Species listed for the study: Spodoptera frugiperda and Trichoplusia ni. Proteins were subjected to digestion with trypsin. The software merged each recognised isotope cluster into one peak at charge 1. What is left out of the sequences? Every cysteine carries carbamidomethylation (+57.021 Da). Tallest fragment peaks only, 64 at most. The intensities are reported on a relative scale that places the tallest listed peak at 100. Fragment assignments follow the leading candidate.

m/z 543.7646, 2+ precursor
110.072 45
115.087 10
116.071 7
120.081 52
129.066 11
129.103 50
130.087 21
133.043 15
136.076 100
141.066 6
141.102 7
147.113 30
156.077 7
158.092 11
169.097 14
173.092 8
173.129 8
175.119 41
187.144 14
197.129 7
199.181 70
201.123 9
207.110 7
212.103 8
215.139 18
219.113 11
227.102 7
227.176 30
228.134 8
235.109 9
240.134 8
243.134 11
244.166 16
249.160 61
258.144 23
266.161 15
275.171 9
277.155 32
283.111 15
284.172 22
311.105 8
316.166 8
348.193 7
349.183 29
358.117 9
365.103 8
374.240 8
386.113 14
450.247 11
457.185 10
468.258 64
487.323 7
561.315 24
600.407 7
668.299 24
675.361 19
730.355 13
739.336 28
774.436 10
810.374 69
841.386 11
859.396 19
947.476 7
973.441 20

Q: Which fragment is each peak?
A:
imm F: 120.081
imm Y: 136.076
y1-NH3: 158.092
y1: 175.119
a2: 249.160
b2: 277.155
b3: 348.193
y3: 349.183
y6: 668.299
y7: 739.336
y8: 810.374
y9: 973.441

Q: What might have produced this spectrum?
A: IYAAGFDSSR 99%

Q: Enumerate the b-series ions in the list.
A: b2 and b3.

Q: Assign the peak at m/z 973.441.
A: Peak m/z 973.441 -> y9: the last 9 residues (YAAGFDSSR), charge 1+.

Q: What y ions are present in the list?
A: y1, y3, y6, y7, y8 and y9.